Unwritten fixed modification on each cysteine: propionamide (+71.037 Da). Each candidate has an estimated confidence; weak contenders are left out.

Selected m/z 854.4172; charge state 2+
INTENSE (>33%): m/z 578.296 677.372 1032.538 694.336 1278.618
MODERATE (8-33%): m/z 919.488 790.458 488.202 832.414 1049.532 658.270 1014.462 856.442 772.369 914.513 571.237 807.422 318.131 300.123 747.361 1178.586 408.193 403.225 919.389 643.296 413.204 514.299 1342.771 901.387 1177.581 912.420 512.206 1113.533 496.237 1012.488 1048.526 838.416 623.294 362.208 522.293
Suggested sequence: DVEGSTSPQIGDKVEF
Reliability: 90%
PTMs: none | Mass error: +11.7 ppm | Explained intensity: 27% | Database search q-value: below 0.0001 | From protein: Cold shock domain-containing protein E1 (CSDE1, O75534) | Organism: Homo sapiens | Specificity: one end was not made by the enzyme
Matched peaks: 522.293 is y4; 694.336 is y6; 807.422 is y7; 1032.538 is y9; 747.361 is y14²⁺; 488.202 is b5; 901.387 is b9; 1014.462 is b10; 571.237 is b6-H2O; 658.270 is b7-H2O

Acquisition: In terms of species, the sample is from Homo sapiens. The sample: material: cerebral cortex; clinical group: chronic traumatic encephalopathy; extract: sarkosyl-insoluble fraction. Proteins were cut into peptides with trypsin. Mass spectrometer used: timsTOF Pro.